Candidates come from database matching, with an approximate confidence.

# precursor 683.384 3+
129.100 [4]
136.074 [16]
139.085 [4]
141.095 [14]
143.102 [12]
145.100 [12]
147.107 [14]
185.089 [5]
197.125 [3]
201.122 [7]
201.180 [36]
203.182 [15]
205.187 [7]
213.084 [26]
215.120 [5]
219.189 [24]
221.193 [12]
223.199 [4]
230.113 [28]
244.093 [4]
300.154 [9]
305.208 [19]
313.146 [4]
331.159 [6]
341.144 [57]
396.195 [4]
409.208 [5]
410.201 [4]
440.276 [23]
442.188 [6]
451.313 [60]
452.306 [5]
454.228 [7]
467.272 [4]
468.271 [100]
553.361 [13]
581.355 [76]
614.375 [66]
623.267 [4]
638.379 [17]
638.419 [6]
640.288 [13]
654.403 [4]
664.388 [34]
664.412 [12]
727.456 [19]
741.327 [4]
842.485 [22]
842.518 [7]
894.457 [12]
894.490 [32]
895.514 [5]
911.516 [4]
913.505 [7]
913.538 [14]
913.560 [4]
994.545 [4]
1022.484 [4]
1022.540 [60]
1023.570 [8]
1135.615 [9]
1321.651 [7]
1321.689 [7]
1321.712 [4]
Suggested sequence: [iTRAQ8plex]-YITPDQLADLYK[iTRAQ8plex] (confidence 99%)
Elemental formula: C81[13C]14H150N20[15N]2O27
Intensity explained: 68%
Protein: Alpha-enolase (Eno1, P17182)
Position in protein: 270-281
Measured neutral mass: 2047.130 Da
Residues whose order the peaks leave open: T3-D5
Peak identities:
- immonium Y, 136.07
- internal-PD-CO, 185.09
- internal-PD, 213.08
- internal-DQ, 244.09
- internal-LAD, 300.15
- intact tag, 305.21
- internal-PDQ, 341.14
- a1, 440.28
- internal-TPDQ, 442.19
- y1, 451.31
- internal-PDQL, 454.23
- b1, 468.27
- a2, 553.36
- b2, 581.36
- y2, 614.38
- internal-PDQLAD, 640.29
- a3, 654.40
- b3-H2O, 664.39
- y3, 727.46
- y4, 842.49
- b5, 894.49
- y5-H2O, 895.51
- y5, 913.54
- a6, 994.55
- b6, 1022.54
- b7, 1135.62
- b9, 1321.69

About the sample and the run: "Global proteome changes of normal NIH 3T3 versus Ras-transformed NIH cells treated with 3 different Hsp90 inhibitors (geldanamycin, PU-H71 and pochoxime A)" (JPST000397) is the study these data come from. The sample was sourced from Mus musculus. An isogenic pair of normal and Ras-transformed NIH-3T3 mouse fibroblasts was used to test how three chemically different Hsp90 inhibitors (geldanamycin, PU-H71, pochoxime A) change the proteome, and whether transformed cells are more sensitive. Cells were treated at IC25 doses or with DMSO for 24 h, and the eight conditions were multiplexed with iTRAQ 8-plex in three biological experiments, each fractionated before LC-MS/MS. Sample details: material: cultured fibroblast cells; time: 24 h treatment; medium: DMEM with 10% fetal bovine serum; mixed in run: normal NIH-3T3 and Ras-transformed NIH-3T3 cells treated with vehicle (DMSO), geldanamycin, PU-H71 or pochoxime A. Proteins were cut into peptides with trypsin. Which instrument? TripleTOF 5600.